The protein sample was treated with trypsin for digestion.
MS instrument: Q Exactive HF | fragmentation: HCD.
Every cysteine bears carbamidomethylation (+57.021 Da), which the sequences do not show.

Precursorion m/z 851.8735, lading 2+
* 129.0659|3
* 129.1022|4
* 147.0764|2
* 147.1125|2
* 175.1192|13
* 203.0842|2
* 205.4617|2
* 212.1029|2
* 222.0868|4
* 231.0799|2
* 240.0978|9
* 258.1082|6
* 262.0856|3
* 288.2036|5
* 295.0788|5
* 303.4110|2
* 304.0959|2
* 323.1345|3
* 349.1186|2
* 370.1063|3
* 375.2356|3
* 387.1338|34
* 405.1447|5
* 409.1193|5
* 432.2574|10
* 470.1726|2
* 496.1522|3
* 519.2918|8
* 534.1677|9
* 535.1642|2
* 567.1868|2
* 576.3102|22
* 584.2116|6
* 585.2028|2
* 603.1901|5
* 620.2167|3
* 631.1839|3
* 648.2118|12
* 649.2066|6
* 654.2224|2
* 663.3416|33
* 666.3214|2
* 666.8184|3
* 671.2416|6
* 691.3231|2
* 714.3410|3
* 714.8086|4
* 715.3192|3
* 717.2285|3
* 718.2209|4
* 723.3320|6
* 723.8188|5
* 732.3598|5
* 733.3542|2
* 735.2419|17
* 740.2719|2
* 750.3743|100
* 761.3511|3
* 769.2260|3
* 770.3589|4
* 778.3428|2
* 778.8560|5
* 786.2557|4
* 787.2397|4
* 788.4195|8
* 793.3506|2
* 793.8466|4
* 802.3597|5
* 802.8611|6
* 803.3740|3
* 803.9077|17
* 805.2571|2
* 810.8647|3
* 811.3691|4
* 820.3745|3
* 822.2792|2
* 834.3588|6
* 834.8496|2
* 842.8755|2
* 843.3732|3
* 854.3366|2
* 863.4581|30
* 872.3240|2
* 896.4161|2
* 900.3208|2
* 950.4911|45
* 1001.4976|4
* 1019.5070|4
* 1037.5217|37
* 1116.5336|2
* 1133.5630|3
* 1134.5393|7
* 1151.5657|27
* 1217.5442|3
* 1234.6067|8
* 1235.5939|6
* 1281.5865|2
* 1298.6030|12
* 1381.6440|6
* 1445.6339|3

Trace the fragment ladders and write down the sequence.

Given a precursor m/z of 851.8735 and a charge of 2+, the neutral mass equals 1701.732 Da.

The y series is read from the C-terminus and starts from water plus a proton (19.018):
y1 175.1192: +156.1014 = R
y2 288.2036: +113.0844 = L/I
y3 375.2356: +87.0320 = S
y4 432.2574: +57.0218 = G
y5 519.2918: +87.0344 = S
y6 576.3102: +57.0184 = G
y7 663.3416: +87.0314 = S
y8 750.3743: +87.0327 = S
y9 863.4581: +113.0838 = L/I
y10 950.4911: +87.0330 = S
y11 1037.5217: +87.0306 = S
y12 1151.5657: +114.0440 = N
y13 1298.6030: +147.0373 = M(+15.99)
y14 1445.6339: +147.0309 = M(+15.99)
Step from the last y ion to MH+: 257.11 = possibly A + W, or E + Q

b series read N-terminus first; origin at a proton (1.007):
b2 258.1082: +257.1009 = possibly A + W, or C(+57.02) + P, or E + Q
b3 405.1447: +147.0365 = M(+15.99)

So far the sequence reads [257.1009 Da]M[+15.9949]M[+15.9949]NSSLSSGSGSLR, with masses in place of the unread parts. I and L are not distinguished.

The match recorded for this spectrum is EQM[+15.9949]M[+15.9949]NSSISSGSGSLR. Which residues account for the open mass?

- EQ: calculated 257.101, observed 257.1009
Peptide mass: 1701.730 Da (calculated).

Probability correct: 99%
Interpreted peaks: 175.1192 is y1, 240.0978 is b2-H2O, 258.1082 is b2, 262.0856 is internal-M[+15.9949]N, 288.2036 is y2, 295.0788 is internal-M[+15.9949]M[+15.9949], 349.1186 is internal-M[+15.9949]NS, 375.2356 is y3, 387.1338 is b3-H2O, 405.1447 is b3, 409.1193 is internal-M[+15.9949]M[+15.9949]N, 432.2574 is y4, 496.1522 is internal-M[+15.9949]M[+15.9949]NS, 519.2918 is y5, 534.1677 is b4-H2O, 576.3102 is y6, 648.2118 is b5-H2O, 663.3416 is y7, 714.8086 is y14-NH3^2, 732.3598 is y8-H2O, 733.3542 is y8-NH3, 735.2419 is b6-H2O, 750.3743 is y8, 778.3428 is y15-H2O^2, 822.2792 is b7-H2O, 842.8755 is p-H2O^2, 843.3732 is p-H2O^2 isotope, 863.4581 is y9, 950.4911 is y10, 1019.5070 is y11-H2O, 1037.5217 is y11, 1133.5630 is y12-H2O, 1134.5393 is y12-NH3, 1151.5657 is y12, 1234.6067 is y13-CH4SO, 1281.5865 is y13-NH3, 1298.6030 is y13, 1381.6440 is y14-CH4SO, 1445.6339 is y14